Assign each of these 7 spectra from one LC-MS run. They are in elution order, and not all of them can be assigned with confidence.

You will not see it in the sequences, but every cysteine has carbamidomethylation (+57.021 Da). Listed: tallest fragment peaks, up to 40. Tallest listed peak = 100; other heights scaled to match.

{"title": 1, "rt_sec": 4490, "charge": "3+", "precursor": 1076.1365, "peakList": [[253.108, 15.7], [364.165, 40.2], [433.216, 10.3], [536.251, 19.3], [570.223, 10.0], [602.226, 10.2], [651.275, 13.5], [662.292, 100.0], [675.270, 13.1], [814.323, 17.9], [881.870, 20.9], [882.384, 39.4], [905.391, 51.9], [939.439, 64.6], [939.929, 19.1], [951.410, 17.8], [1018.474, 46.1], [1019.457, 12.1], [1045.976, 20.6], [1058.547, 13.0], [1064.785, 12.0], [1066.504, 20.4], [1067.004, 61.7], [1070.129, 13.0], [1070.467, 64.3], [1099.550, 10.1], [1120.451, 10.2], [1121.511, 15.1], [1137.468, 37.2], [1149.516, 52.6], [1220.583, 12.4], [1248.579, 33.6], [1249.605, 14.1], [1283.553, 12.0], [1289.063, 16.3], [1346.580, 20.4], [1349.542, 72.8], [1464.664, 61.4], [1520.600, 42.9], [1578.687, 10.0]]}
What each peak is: none
Possible sequences: unidentified
Neutral mass: 3225.388 Da

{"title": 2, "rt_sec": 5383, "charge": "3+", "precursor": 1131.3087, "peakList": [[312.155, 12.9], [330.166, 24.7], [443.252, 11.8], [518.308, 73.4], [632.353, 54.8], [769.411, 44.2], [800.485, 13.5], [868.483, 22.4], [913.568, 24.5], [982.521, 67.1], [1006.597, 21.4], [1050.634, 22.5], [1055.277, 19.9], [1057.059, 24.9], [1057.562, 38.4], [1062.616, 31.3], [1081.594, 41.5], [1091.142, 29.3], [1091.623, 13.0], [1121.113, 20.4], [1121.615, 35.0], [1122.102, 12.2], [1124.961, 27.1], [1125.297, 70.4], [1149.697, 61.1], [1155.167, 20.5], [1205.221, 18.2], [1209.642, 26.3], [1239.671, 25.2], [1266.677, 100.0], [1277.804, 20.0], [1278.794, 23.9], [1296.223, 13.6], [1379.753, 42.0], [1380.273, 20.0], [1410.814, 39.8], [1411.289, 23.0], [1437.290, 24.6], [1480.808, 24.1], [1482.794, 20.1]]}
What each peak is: 518.308 y4 | 632.353 y5 +N | 769.411 y6 +H | 868.483 y7 +V | 982.521 y8 +N | 1081.594 y9 +V | 1209.642 y10 +Q | 1266.677 y11 +G | 1379.753 y12 +L | 1480.808 y13 +T | 1057.059 y19²⁺ | 1121.113 y20²⁺ +K | 330.166 b3 +LDT | 443.252 b4 +L | 800.485 b7 +KTK | 913.568 b8 +L | 1050.634 b9 +H | 1149.697 b10 +V | 1277.804 b11 +K | 1062.616 b19²⁺ | 1091.142 b20²⁺ +G | 1155.167 b21²⁺ +Q | 312.155 b3-H2O | 1124.961 parent-NH3³⁺ | 1057.562 y19²⁺ iso1 | 1121.615 y20²⁺ iso1 | 1125.297 parent-NH3³⁺ iso1
Possible sequences:
#1 LDTLKTKLHVKPSISTFTLGQVNVHNPFVR picked at isotope +2 | confident, 99%
Share of listed intensity explained: 78%
Cleavages seen: 17 of 29
Neutral mass: 3390.904 Da (M+2 peak)
Order taken from the database: L1-T3, K5-K7, P12-F17, P27-R30

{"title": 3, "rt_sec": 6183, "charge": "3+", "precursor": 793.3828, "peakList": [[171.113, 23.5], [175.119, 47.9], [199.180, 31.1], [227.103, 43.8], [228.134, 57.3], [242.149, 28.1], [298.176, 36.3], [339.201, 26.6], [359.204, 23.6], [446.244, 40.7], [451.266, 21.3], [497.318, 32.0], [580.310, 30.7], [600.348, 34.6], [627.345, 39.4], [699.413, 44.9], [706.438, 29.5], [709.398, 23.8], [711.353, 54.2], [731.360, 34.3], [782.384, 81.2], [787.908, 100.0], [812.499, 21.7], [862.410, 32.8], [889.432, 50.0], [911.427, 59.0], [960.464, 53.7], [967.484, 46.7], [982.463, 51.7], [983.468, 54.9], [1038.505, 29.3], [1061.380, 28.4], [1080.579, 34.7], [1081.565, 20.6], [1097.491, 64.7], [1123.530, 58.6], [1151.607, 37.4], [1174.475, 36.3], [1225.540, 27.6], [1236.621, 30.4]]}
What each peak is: 175.119 y1 +R | 731.360 y6 | 889.432 y8 +SA | 960.464 y9 +A | 1123.530 y10 +Y | 1236.621 y11 +L | 787.908 y14²⁺ +PLQ | 228.134 b2 +LN | 339.201 internal PLQ
Possible sequences:
#1 LNWNM[Oxidation]EPLQLYASAHNFGTR | possible, 40%
Neutral mass: 2377.127 Da

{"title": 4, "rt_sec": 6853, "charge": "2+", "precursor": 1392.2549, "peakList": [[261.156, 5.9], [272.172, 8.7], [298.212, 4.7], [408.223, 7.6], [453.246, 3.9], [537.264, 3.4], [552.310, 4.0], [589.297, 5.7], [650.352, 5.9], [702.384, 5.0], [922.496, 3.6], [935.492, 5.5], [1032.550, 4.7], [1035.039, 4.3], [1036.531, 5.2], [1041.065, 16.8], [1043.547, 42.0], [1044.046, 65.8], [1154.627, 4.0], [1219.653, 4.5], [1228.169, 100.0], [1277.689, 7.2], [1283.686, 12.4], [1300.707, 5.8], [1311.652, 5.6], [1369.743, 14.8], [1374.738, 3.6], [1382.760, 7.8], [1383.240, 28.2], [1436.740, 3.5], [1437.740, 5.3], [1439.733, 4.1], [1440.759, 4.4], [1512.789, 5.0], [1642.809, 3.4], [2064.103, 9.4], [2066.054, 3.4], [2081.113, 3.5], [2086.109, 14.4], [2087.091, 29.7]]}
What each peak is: 272.172 y2 +PR | 1300.707 y11 | 2081.113 y18 | 1041.065 y18²⁺ | 1228.169 y22²⁺ | 589.297 b6 | 702.384 b7 +I | 1154.627 b11 | 1283.686 y11-NH3 | 1512.789 y13-NH3 | 2064.103 y18-NH3 | 1032.550 y18-NH3²⁺ | 1219.653 y22-NH3²⁺ | 1382.760 parent-H2O²⁺ | 1383.240 parent-NH3²⁺ | 453.246 internal PNLQ | 552.310 internal PNLQV
Possible sequences:
#1 VLDFGGIPNLQVTQPITATQNFRPR picked at isotope +1 | probable, 90%
Share of listed intensity explained: 48%
Cleavages seen: 6 of 24
Neutral mass: 2782.495 Da (M+1 peak)
Order taken from the database: V1-D3, F4-G6, P8-Q11, V12-Q14, P15-R23, P24-R25

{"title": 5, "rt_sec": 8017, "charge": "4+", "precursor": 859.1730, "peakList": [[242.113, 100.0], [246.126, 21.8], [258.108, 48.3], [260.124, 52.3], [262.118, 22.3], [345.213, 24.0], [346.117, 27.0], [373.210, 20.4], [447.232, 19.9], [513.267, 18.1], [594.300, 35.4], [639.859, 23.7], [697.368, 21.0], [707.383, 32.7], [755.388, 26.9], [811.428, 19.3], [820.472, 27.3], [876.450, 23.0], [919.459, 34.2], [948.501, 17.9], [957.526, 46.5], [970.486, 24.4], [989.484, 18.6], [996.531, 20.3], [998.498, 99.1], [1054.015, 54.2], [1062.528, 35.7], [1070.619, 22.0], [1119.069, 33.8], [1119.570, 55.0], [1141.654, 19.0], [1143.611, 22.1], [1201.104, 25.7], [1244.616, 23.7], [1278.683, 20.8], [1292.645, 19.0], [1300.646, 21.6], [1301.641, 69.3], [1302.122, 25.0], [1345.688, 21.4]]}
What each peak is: 447.232 y4 | 594.300 y5 +F | 707.383 y6 +L | 820.472 y7 +L | 957.526 y8 +H | 1070.619 y9 +I | 1141.654 y10 +A | 639.859 y11²⁺ +H | 697.368 y12²⁺ +D | 811.428 y14²⁺ +LD | 919.459 y16²⁺ +SE | 998.498 y18²⁺ +GT | 1062.528 y19²⁺ +Q | 1119.069 y20²⁺ +L | 260.124 b3 +STA | 373.210 b4 +I | 989.484 y18-H2O²⁺ | 1054.015 y19-NH3²⁺ | 242.113 b3-H2O | 345.213 a4 | 346.117 internal GQC | 1119.570 y20²⁺ iso1
Possible sequences:
#1 STAIGQCINSYLQGTSELDDHAIHLLFSANR picked at isotope +2 | probable, 90%
#2 STAIGQCIN[Deamidated]SYLQGTSELDDHAIHLLFSANR picked at isotope +1 | unlikely, 10%
Share of listed intensity explained: 64%
Cleavages seen: 16 of 30
Neutral mass: 3432.663 Da (M+2 peak)
Order taken from the database: S1-A3, G5-Y11, G14-T15, S16-E17, L18-D19, S28-R31

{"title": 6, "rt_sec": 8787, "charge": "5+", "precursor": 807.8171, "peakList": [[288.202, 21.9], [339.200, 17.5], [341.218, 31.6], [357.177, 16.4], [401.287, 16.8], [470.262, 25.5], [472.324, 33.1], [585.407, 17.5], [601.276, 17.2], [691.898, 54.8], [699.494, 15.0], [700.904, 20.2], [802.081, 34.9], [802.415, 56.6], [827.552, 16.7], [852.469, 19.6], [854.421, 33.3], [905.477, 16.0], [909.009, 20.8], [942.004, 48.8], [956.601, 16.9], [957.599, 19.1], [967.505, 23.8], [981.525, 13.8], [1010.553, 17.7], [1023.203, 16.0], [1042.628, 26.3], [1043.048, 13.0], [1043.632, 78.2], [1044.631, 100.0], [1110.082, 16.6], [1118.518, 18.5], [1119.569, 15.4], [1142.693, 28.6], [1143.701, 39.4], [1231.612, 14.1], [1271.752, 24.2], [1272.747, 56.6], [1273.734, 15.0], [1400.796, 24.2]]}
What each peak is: 288.202 y2 +IR | 1118.518 y9 | 1231.612 y10 +I | 942.004 y16²⁺ | 1043.048 y18²⁺ +SN[Deamidated] | 1023.203 y27³⁺ | 601.276 b5 | 854.421 b8 +PGV | 967.505 b9 +L | 1400.796 b13-H2O | 339.200 internal LPQ
Possible sequences:
#1 MVQQNPGVLPQLLQSMGQSN[Deamidated]PSLLQLISSHQDEFIR picked at isotope +1 | unlikely, 30%
#2 MVQQNPGVLPQLLQSMGQSNPSLLQLISSHQDEFIR picked at isotope +2 | unlikely, 20%
Neutral mass: 4034.049 Da (M+1 peak)

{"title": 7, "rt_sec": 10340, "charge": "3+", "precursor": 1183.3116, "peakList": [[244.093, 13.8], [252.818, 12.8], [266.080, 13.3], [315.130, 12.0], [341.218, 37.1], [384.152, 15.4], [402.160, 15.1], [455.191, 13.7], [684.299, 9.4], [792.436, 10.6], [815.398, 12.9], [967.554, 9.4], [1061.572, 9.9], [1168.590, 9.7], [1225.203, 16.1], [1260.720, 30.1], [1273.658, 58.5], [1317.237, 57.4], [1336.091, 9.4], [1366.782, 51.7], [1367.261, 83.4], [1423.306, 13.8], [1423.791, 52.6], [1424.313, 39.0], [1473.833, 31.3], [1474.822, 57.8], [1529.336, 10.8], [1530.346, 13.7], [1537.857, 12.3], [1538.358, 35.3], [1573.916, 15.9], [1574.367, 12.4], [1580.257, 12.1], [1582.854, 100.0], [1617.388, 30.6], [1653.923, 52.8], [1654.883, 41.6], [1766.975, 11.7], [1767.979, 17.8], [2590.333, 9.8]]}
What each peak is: 1061.572 y9 | 1273.658 y11 +PD | 1582.854 y14 +PVI | 1653.923 y15 +A | 1766.975 y16 +L | 1317.237 y24²⁺ | 1366.782 y25²⁺ +V | 1423.306 y26²⁺ +L | 1473.833 y27²⁺ +T | 1537.857 y28²⁺ +Q | 244.093 b3 +GAD | 315.130 b4 +A | 402.160 b5 +S | 815.398 b9 | 1529.336 y28-NH3²⁺ | 384.152 b5-H2O | 455.191 b6-H2O | 684.299 b8-H2O | 341.218 internal LQV | 1538.358 y28²⁺ iso1 | 1767.979 y16 iso1
Possible sequences:
#1 GADASAQTLVNALQVLEVLAPVIPDKLQEMAVSR picked at isotope +1 | probable, 90%
Share of listed intensity explained: 55%
Cleavages seen: 13 of 33
Neutral mass: 3546.913 Da (M+1 peak)
Order taken from the database: G1-D3, N11-V18, P21-I23, P24-D25, K26-R34

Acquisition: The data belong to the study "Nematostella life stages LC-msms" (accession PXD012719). Material from Nematostella vectensis was analysed. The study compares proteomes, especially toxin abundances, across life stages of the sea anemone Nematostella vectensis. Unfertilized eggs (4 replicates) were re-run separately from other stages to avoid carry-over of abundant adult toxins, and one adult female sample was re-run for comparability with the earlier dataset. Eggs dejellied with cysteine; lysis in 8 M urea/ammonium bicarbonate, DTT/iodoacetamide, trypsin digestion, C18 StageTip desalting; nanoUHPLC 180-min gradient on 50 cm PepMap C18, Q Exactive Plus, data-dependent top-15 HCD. The protease here was trypsin. Peptides were fragmented with HCD.